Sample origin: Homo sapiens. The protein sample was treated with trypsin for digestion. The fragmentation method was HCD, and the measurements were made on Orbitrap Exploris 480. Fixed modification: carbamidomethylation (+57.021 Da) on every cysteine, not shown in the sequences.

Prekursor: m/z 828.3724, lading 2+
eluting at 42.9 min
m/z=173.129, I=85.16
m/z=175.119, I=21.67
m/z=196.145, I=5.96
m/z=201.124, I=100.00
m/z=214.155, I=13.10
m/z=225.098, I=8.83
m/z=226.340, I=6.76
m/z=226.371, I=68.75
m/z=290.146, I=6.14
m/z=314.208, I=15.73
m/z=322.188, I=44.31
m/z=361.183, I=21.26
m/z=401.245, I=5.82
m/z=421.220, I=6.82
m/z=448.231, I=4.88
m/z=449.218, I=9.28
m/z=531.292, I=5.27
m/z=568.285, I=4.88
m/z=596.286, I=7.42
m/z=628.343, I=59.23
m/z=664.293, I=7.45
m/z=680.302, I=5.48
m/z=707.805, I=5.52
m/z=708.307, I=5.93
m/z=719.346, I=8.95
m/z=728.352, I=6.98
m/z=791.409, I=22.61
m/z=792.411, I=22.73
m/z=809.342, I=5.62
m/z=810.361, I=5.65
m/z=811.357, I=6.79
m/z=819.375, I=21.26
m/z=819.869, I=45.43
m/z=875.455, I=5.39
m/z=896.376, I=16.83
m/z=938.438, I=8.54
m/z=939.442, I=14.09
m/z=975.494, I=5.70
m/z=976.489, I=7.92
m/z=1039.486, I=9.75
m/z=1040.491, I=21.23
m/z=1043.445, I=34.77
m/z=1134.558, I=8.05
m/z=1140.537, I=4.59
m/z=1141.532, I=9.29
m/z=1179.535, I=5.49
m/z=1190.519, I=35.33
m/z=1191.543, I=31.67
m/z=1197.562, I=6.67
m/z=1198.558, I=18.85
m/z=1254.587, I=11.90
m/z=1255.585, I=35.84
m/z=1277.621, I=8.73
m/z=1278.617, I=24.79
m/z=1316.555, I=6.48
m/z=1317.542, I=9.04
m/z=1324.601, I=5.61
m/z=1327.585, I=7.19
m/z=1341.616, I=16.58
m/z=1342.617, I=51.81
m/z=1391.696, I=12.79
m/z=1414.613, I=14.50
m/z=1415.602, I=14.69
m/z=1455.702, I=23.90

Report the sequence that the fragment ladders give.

From precursor m/z 828.3724 and charge 2+, the neutral mass comes to 1654.730 Da.

The y ladder begins at 19.018 (water plus a proton) and is read from the C-terminus:
y1 175.119: +156.101 = R
y2 322.188: +147.069 = F
y(n) 680.302: +358.114 = an unread stretch
y(n) 809.342: +129.040 = E
y(n) 896.376: +87.034 = S
y(n) 1043.445: +147.069 = F
y(n) 1190.519: +147.074 = F
y(n) 1327.585: +137.066 = H
y(n) 1414.613: +87.028 = S
Step from the last y ion to MH+: 241.12 = possibly L/I + Q (order not shown)

Together the steps give <gap 241.12>SHFFSE<gap 358.114>FR, with each open stretch written as its mass.

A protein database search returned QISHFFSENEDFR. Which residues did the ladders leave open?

Gap 241.12 -> QI (241.143)
Gap 358.114 -> NED (358.112)
The whole peptide comes to 1654.738 Da, against 1654.730 measured.

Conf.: 90%
Peak labels: y1 = 175.119 | a2 = 214.155 | y2 = 322.188 | b4-H2O = 448.231 | b4-NH3 = 449.218 | b5-NH3 = 596.286 | y10++ = 664.293 | y5 = 680.302 | y11++ = 707.805 | y11++ 13C = 708.307 | y6 = 809.342 | precursor-H2O++ = 819.375 | precursor-NH3++ = 819.869 | y7 = 896.376 | y8 = 1043.445 | y9 = 1190.519 | b11-H2O = 1316.555 | b11-NH3 = 1317.542 | y10 = 1327.585 | y11 = 1414.613